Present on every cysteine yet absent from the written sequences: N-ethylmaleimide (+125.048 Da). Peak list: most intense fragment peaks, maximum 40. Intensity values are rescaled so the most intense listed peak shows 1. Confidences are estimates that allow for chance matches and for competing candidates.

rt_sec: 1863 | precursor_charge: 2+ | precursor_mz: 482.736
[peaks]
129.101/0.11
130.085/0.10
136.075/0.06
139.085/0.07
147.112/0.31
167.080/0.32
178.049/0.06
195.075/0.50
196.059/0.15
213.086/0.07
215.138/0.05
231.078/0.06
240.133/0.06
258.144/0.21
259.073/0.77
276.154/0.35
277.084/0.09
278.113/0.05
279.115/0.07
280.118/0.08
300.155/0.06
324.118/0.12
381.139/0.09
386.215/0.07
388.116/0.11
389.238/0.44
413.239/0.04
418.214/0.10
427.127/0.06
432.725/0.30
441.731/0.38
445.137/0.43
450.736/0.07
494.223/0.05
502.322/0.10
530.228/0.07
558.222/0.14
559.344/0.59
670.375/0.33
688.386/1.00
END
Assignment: EM[Oxidation]EGLLEK [firm]
Formula: C40H69N9O16S | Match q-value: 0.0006 | Order taken from the database: none
Matched peaks:
- y(1), 147.112
- y(2), 276.154
- y(3), 389.238
- y(4), 502.322
- y(5), 559.344
- y(6), 688.386
- y(7)^2, 418.214
- b(2), 277.084
- y(1)-18, 129.101
- y(1)-17, 130.085
- y(2)-18, 258.144
- y(6)-18, 670.375
- y(7)-64^2, 386.215
- b(2)-64, 213.086
- b(2)-18, 259.073
- b(3)-18, 388.116
- b(4)-18, 445.137
- b(5)-18, 558.222
- parent-64^2, 450.736
- int(EGL), 300.155
- int(EGLL), 413.239

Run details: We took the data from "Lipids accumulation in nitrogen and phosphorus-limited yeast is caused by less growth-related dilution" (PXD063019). The study covers Yarrowia lipolytica and Rhodotorula toruloides. Sample details: strain: IFO0880; material: cells; method: label-free data-dependent acquisition, Orbitrap Fusion Lumos. Enzyme: trypsin. Ion dissociation was performed by HCD.